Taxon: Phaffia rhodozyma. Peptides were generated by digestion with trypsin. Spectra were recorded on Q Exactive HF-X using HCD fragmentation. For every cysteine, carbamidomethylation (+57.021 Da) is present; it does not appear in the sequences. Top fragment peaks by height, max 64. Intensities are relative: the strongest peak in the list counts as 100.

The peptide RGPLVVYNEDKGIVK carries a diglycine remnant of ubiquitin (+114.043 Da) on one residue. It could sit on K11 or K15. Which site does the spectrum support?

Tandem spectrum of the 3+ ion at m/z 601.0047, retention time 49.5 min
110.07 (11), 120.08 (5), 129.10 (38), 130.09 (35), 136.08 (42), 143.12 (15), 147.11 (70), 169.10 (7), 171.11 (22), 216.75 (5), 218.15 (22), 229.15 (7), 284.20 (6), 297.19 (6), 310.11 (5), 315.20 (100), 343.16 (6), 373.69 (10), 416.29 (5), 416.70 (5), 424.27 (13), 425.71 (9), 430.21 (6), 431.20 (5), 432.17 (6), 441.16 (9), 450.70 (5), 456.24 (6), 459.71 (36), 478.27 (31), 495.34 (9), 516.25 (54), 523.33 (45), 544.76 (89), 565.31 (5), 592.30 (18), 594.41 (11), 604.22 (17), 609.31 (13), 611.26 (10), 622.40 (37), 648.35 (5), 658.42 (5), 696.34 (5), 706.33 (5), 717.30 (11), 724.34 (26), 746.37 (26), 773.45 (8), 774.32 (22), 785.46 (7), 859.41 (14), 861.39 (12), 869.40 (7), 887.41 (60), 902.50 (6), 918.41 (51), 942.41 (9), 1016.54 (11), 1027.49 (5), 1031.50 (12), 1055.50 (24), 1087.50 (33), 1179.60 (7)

It sits on K11: RGPLVVYNEDK[GG]GIVK. Agreement with y1 at 147.11 and y4 at 416.29 is found for K11 but not for K15.

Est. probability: 99%
Annotation:
ion	m/z
y1	147.11
b5	523.33
immonium Y	136.08
y1-H2O	129.10
b6	622.40
y1-NH3	130.09
b4	424.27
a6	594.41
y8	1016.54
a5	495.34
y6	773.45
y9	1179.60
b7	785.46
y2-NH3	229.15
y7	902.50
y4	416.29
Looks chimeric with: LGLGDHMYPAK [z=2] - b2 171.11, y2 218.15, b3 284.20, y3 315.20, b5 456.24, y4 478.27, y5 609.31, b7 724.34, y6 746.37, y7 861.39, b8 887.41, y8 918.41, y9 1031.50, b10 1055.50